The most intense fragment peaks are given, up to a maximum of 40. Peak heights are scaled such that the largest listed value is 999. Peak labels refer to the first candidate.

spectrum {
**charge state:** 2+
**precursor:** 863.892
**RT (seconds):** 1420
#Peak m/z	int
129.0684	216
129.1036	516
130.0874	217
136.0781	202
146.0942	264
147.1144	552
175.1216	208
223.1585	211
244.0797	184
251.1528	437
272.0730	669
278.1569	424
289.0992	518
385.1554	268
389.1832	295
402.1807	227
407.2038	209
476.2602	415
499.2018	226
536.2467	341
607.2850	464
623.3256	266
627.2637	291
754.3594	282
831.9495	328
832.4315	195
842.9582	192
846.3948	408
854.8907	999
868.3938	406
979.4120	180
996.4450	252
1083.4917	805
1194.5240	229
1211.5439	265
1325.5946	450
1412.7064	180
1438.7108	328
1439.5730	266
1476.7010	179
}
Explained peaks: {"147.1144": "y1 +K", "278.1569": "y2 +M", "407.2038": "y3 +E", "536.2467": "y4 +E", "607.2850": "y5 +A", "754.3594": "y6 +F", "868.3938": "y7 +N", "996.4450": "y8 +Q", "1083.4917": "y9 +S", "1211.5439": "y10 +Q", "1325.5946": "y11 +N", "289.0992": "b2 +QC[+57.0215]", "402.1807": "b3 +L", "129.1036": "y1-H2O", "130.0874": "y1-NH3", "389.1832": "y3-H2O", "979.4120": "y8-NH3", "1194.5240": "y10-NH3", "272.0730": "b2-NH3", "385.1554": "b3-NH3", "499.2018": "b4-NH3", "627.2637": "b5-NH3", "854.8907": "prec-H2O^2"}
Best candidate: QC[+57.0215]LNQSQNFAEEMK
Chance of being right: 0.99
Modifications: carbamidomethylation on C2
Elemental formula: C70H111N21O26S2
Explained intensity: 67%
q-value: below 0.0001
Taxon: Homo sapiens
Stretches of unproven order: Q1-C2

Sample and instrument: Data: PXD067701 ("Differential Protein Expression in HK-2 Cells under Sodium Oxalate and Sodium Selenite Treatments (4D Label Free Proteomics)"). The sample was taken from Homo sapiens. Sample details: strain: HK-2; material: cells. Protein digestion was performed with trypsin. MS instrument: Q Exactive | fragmentation: HCD.